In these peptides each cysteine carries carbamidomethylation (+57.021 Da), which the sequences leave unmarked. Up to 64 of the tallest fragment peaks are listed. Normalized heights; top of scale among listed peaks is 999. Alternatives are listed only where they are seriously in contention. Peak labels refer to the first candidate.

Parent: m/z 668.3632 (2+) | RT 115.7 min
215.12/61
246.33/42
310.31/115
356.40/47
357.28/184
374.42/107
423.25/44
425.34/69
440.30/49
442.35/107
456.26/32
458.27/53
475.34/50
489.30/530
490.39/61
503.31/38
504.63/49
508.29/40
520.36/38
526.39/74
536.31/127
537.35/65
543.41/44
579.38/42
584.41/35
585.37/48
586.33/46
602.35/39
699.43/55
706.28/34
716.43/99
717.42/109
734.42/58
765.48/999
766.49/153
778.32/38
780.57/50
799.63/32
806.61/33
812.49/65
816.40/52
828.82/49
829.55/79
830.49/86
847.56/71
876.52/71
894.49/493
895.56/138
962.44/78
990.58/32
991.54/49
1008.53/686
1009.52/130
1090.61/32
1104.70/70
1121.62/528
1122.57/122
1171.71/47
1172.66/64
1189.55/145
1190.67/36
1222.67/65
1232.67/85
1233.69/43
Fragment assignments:
y6: 765.48
y8: 1008.53
y4: 489.30
y9: 1121.62
y7: 894.49
y3-NH3: 357.28
y6 13C: 766.49
b10: 1189.55
y7 13C: 895.56
y8 13C: 1009.52
y9 13C: 1122.57
b3-H2O: 310.31
b6-NH3: 717.42
b4: 442.35
y6-H2O^2+ or y3: 374.42
b6-H2O: 716.43
b7-NH3: 830.49
b7-H2O: 829.55
b8: 962.44
y7-H2O: 876.52
b7: 847.56
b4-NH3: 425.34
y10: 1222.67
b10-NH3: 1172.66
b2: 215.12
y4 13C: 490.39
b6: 734.42
y8-NH3: 991.54
y5-NH3: 585.37
b10-H2O: 1171.71
y2: 246.33
y5: 602.35
b10 13C: 1190.67
y5-H2O: 584.41
b9: 1090.61
y8-H2O: 990.58
What it could be: {"LTLNEYLDQVK": 0.99}
PTMs: none
Theoretical neutral mass: 1334.7082 Da
Mass error: +2.7 ppm
Bond coverage: 10 of 10
Species: Bdellovibrio bacteriovorus

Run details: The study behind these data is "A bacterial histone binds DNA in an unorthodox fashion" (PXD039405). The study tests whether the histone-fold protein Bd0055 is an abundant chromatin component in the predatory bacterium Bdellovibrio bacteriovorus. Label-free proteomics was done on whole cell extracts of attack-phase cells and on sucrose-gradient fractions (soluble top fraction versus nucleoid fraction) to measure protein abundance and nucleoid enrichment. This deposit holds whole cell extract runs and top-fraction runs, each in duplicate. Sample details: organism: Bdellovibrio bacteriovorus; material: cells; extract: sucrose gradient top fraction (soluble cytosolic proteins); method: LTQ Orbitrap Velos, CID, 120 min stepped gradient. Protease used: trypsin. Fragmentation used: CID. The fragment scans are low resolution (about ±0.5 m/z).